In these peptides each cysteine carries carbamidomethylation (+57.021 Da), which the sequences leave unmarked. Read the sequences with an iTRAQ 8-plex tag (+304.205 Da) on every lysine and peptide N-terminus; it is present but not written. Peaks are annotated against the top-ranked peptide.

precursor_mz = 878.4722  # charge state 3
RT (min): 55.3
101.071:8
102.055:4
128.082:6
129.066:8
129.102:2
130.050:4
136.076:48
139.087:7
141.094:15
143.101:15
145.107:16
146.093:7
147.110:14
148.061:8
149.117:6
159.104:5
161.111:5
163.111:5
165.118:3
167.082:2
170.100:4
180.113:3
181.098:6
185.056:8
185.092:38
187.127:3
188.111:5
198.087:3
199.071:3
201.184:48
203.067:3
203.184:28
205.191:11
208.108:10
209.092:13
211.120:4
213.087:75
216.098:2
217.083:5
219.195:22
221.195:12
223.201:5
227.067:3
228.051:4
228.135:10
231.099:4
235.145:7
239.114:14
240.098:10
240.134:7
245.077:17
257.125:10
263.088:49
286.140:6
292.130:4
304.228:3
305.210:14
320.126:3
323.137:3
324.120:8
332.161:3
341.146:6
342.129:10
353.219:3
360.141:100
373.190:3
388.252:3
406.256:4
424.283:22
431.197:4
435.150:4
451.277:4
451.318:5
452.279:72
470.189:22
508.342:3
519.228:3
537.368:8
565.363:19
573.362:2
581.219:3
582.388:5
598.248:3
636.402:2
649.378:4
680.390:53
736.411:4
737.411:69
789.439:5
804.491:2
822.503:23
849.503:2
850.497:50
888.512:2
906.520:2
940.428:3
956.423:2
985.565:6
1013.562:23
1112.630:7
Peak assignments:
101.071  imm(Q)
102.055  imm(E)
130.050  y1-18
136.076  imm(Y)
148.061  y1
185.092  internal PD-28
199.071  internal SE-18
213.087  internal PD
217.083  internal SE
228.135  internal VQ
245.077  y2-18
257.125  internal QQ
263.088  y2
286.140  internal LDG
305.210  cleaved tag
341.146  internal QPD
342.129  y3-18
360.141  y3
424.283  a1
452.279  b1
470.189  y4-18
537.368  a2
565.363  b2
598.248  y5-18
649.378  internal SEK
680.390  b3
737.411  b4
822.503  a5
850.497  b5
985.565  a6
1013.562  b6
1112.630  b7
Top candidate: FLDGIYVSEKGTVQQPDE
Probability: 0.90
Modified residues: only the fixed ones
Precursor mass error: +3.9 ppm
Explained intensity: 64%
Cleavages seen: 10 of 17
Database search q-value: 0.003
Observed mass: 2632.395 Da

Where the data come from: Source organism: Rattus rattus. Conditions of this sample: material: INS-1E insulinoma cells; strain: INS-1E. The proteins were cleaved with trypsin. Peptides were fragmented with HCD and the spectra were recorded on LTQ Orbitrap Velos.